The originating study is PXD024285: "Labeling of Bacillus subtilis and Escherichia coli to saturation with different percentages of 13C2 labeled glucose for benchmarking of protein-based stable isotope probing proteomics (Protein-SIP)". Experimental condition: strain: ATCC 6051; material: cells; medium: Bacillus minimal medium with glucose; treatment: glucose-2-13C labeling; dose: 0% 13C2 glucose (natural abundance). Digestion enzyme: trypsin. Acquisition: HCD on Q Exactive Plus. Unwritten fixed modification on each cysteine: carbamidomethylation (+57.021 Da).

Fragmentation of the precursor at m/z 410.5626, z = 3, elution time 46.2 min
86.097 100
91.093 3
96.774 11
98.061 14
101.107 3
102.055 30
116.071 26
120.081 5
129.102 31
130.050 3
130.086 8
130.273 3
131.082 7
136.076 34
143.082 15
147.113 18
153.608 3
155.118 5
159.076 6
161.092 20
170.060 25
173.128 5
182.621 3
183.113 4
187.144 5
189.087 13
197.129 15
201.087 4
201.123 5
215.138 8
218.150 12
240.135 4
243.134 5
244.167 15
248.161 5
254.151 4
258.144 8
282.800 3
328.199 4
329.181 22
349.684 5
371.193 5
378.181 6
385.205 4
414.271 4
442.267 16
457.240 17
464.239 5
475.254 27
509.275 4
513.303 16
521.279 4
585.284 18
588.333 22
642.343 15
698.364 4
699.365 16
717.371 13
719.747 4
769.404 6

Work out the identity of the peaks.
- 86.097: immonium L/I
- 101.107: a(1)
- 102.055: immonium E
- 129.102: y(1)-H2O
- 130.086: y(1)-NH3
- 147.113: y(1)
- 201.087: int. EA
- 201.123: y(2)-NH3
- 215.138: int. EL-CO
- 218.150: y(2)
- 240.135: b(2)-H2O
- 243.134: int. EL
- 258.144: b(2)
- 328.199: y(3)-H2O
- 329.181: b(3)
- 371.193: int. LEQ
- 385.205: int. EAIA
- 414.271: a(4)
- 442.267: b(4)
- 457.240: y(4)-H2O
- 475.254: y(4)
- 513.303: b(5)
- 588.333: y(5)
- 642.343: b(6)
- 699.365: y(6)-H2O
- 717.371: y(6)

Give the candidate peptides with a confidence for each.
KEAIAELEQAK (99%)

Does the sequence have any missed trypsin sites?
1, namely after K1.